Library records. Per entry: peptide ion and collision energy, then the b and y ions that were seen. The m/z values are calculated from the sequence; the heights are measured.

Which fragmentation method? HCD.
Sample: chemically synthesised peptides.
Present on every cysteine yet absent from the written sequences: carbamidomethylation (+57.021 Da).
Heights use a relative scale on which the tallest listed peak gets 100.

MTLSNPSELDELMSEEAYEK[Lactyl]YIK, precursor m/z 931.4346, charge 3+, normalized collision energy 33
147.113 : 72 (y1)
233.095 : 26 (b2)
260.197 : 31 (y2)
423.260 : 51 (y3)
433.212 : 13 (b4)
547.254 : 13 (b5)
623.376 : 62 (y4)
752.419 : 46 (y5)
860.382 : 17 (b8)
915.482 : 72 (y6)
986.519 : 60 (y7)
1115.562 : 56 (y8)
1217.535 : 48 (b11)
1244.604 : 54 (y9)
1330.620 : 22 (b12)
1331.637 : 100 (y10)
1462.677 : 50 (y11)

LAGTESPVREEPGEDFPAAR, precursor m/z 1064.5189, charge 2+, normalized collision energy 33
175.119 : 27 (y1)
185.128 : 1 (b2)
242.150 : 2 (b3)
246.156 : 2 (y2)
343.198 : 3 (b4)
414.246 : 11 (y4)
561.314 : 100 (y5)
585.293 : 3 (b11^2+)
676.341 : 21 (y6)
785.386 : 3 (y14^2+)
805.384 : 2 (y7)
828.902 : 19 (y15^2+)
959.458 : 28 (y9)
972.458 : 4 (y18^2+)
1040.537 : 4 (b10)
1088.501 : 6 (y10)
1169.580 : 19 (b11)
1217.543 : 5 (y11)
1452.697 : 5 (b14)
1567.724 : 60 (b15)
1714.792 : 7 (b16)
1953.919 : 3 (b19)

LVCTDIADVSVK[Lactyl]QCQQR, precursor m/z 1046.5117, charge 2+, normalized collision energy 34
175.119 : 100 (y1)
213.160 : 43 (b2)
303.178 : 13 (y2)
431.236 : 16 (y3)

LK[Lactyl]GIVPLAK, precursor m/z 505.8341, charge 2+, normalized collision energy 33
147.113 : 75 (y1)
218.150 : 19 (y2)
314.207 : 30 (b2)
371.229 : 20 (b3)
428.287 : 100 (y4)
527.355 : 14 (y5)
697.461 : 69 (y7)
897.577 : 20 (y8)